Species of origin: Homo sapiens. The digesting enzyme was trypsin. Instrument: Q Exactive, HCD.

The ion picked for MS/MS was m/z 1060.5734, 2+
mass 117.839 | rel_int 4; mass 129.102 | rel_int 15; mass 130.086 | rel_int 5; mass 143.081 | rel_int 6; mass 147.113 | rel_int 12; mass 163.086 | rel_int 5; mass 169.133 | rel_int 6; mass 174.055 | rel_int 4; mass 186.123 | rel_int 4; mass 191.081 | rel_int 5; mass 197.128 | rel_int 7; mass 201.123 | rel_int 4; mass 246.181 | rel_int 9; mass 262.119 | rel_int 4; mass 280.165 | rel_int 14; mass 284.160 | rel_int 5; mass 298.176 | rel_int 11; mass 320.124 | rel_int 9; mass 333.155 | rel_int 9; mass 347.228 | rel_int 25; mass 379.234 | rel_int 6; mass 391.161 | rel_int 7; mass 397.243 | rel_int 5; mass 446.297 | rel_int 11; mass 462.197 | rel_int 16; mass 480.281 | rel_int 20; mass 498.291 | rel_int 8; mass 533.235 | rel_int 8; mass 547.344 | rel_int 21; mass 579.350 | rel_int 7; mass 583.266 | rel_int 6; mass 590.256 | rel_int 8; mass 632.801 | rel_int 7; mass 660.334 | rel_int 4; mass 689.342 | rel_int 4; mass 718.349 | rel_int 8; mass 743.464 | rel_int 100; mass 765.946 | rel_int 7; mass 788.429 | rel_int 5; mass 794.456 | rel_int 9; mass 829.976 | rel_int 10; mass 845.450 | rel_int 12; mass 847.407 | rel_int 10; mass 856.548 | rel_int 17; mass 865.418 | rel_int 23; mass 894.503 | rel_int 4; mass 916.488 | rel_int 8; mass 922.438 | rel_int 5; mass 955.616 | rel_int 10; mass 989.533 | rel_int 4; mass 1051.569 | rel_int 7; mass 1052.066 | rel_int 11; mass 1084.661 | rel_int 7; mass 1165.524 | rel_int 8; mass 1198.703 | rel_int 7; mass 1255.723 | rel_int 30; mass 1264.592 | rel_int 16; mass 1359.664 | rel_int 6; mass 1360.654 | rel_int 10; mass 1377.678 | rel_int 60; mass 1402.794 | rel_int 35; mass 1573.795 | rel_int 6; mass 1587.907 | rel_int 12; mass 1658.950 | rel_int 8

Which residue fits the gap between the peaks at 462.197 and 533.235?
Observed difference: 71.038. Matching residue: alanine (A). Residue mass: 71.037.

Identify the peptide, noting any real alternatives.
{"AAW(kyn)EAGKFGNEVIPVTVTVK": "90%"}

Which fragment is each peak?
{"y1-H2O": 129.102, "y1-NH3": 130.086, "b2": 143.081, "y1": 147.113, "int(PV-CO)": 169.133, "int(GK)": 186.123, "int(PV)": 197.128, "int(VT)": 201.123, "y2": 246.181, "int(AW(kyn))": 262.119, "int(PVT-H2O)": 280.165, "int(PVT)": 298.176, "int(W(kyn)E)": 320.124, "b3": 333.155, "y3": 347.228, "int(AW(kyn)E)": 391.161, "int(PVTV)": 397.243, "y4": 446.297, "b4": 462.197, "int(PVTVT)": 498.291, "b5": 533.235, "y5": 547.344, "b11(2+)": 583.266, "b6": 590.256, "b12(2+)": 632.801, "b13(2+)": 689.342, "b7": 718.349, "y7": 743.464, "y14(2+)": 765.946, "y15(2+)": 794.456, "y16(2+)": 829.976, "b8-H2O": 847.407, "y8": 856.548, "b8": 865.418, "y17(2+)": 894.503, "b9": 922.438, "y9": 955.616, "y18(2+)": 989.533, "prec-H2O(2+)": 1051.569, "prec-NH3(2+)": 1052.066, "y10": 1084.661, "b11": 1165.524, "y11": 1198.703, "y12": 1255.723, "b12": 1264.592, "b13-H2O": 1359.664, "b13-NH3": 1360.654, "b13": 1377.678, "y13": 1402.794, "b15": 1573.795, "y15": 1587.907, "y16": 1658.950}

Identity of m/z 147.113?
m/z 147.113 = y1; the last residue (K), charge 1+.

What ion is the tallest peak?
The annotation at m/z 743.464 is y7, which stands for the last 7 residues (PVTVTVK), charge 1+.

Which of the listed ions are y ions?
y1, y2, y3, y4, y5, y7, y8, y9, y10, y11, y12, y13, y14, y15, y16, y17 and y18.

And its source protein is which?
Acetyl-CoA acetyltransferase, mitochondrial (ACAT1, P24752), residues 224 to 243.